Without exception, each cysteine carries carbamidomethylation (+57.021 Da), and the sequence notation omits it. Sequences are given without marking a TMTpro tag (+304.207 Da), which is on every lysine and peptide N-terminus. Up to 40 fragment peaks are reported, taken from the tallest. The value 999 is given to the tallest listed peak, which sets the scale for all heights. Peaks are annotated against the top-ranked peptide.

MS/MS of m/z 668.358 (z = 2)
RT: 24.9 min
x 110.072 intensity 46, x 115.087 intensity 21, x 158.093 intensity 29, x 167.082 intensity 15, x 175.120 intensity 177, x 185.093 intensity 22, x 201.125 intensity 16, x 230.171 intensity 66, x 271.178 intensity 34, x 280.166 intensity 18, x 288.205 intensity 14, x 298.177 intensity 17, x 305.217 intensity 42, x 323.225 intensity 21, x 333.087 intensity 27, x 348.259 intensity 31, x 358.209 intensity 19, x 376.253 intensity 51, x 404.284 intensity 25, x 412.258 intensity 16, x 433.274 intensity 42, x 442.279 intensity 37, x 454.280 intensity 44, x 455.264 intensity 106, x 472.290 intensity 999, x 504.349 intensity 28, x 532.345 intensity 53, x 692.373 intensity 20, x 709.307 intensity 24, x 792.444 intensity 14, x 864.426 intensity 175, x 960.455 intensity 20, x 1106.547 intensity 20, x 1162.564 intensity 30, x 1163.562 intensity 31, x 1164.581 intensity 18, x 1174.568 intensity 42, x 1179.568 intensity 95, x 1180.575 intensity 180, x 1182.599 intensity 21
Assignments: y1 +R (175.120); y2 +L (288.205); y4 +PS (472.290); y9 (960.455); b1 +A (376.253); b2 +G (433.274); b3 +V (532.345); b4 +C (692.373); b6 +GD (864.426); y1-17 (158.093); y2-17 (271.178); y3-17 (358.209); y4-18 (454.280); y4-17 (455.264); a1 (348.259); a3 (504.349); PS-18 internal (167.082); PS internal (185.093); SL internal (201.125); PSL-18 internal (280.166); PSL internal (298.177); CGD internal (333.087); whole tag (305.217)
Best match: AGVCGDPSLR (almost certain, 99%)
Modified residues: only the fixed ones
Chemical formula: C49[13C]7H95N15[15N]2O18S
Intensity explained: 74%
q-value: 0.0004
Protein match: Spermatogenesis-associated protein 2-like protein (Spata2l, Q8BNN1)
Protein positions: 23-32
Species: Mus musculus
Observed mass: 1334.701 Da

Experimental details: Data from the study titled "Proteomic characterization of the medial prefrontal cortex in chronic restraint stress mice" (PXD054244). The sample comes from Mus musculus. Conditions of this sample: material: medial prefrontal cortex. The proteins were cleaved with trypsin. The instrument in this experiment was Orbitrap Fusion Lumos.